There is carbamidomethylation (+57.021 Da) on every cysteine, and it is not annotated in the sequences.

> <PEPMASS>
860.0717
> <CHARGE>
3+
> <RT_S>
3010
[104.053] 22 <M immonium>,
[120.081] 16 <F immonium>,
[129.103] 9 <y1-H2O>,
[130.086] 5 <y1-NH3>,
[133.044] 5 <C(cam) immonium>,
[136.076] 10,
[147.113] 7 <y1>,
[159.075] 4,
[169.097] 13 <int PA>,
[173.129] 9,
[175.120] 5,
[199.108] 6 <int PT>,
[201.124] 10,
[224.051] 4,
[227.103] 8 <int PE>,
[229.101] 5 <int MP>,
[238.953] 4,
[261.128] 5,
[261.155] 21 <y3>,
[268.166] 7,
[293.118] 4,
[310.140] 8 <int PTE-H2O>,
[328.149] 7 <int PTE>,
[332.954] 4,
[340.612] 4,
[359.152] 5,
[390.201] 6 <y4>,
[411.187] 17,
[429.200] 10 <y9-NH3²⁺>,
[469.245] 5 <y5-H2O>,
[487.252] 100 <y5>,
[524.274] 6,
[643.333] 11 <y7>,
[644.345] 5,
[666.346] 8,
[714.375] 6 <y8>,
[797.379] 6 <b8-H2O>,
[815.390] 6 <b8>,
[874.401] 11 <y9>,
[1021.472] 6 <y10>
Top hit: AAMPTETIPALTDNMFCAGVPEGGK
Confidence in the match: 90%
Modifications: only the fixed ones | Molecular formula: C110H176N28O37S3 | Calculated mass: 2577.1913 Da | Protein match: complement subcomponent C1r (c1r, A0ABM3DC40) | Residues: 623-647 | Organism: Salmo salar | Precursor neutral mass: 2577.193 Da

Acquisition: The sample was prepared from Salmo salar. Sample conditions: material: blood serum. The enzyme used for digestion was trypsin. Acquisition: HCD on Q Exactive.